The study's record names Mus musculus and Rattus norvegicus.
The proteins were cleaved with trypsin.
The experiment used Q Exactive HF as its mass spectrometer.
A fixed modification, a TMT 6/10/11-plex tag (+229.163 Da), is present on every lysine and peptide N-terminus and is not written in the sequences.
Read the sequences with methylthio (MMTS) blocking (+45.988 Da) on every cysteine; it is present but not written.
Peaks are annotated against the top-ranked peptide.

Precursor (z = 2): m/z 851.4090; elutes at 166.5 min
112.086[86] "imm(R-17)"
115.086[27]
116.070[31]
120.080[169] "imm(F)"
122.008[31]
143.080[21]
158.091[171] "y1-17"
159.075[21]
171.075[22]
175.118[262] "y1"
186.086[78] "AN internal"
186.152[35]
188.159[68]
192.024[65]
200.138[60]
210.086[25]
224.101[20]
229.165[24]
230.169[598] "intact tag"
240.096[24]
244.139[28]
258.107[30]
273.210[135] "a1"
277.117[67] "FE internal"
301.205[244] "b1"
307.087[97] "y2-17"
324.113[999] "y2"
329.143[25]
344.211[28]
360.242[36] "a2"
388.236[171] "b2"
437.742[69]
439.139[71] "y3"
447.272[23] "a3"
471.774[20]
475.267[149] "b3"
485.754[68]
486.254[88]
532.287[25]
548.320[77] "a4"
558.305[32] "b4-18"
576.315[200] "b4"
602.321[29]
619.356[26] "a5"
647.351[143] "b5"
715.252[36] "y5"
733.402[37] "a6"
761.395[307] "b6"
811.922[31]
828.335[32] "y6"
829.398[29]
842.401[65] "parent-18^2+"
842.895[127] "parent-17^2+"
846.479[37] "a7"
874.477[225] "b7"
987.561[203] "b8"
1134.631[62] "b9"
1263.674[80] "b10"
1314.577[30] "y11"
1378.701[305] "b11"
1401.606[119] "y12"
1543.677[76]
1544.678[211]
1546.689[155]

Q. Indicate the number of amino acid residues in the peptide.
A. Residues: 13.

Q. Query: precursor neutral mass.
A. 1700.803 Da, the result of (m/z minus 1.00728) times 2.

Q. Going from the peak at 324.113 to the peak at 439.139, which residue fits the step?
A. The gap amounts to 115.026; the matching residue is aspartate (D) at residue mass 115.027.

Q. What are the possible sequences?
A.
1. ASSTANLIFEDCR | 0.99

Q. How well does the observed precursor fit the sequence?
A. The error is -1.8 ppm, given a calculated m/z of 851.4105.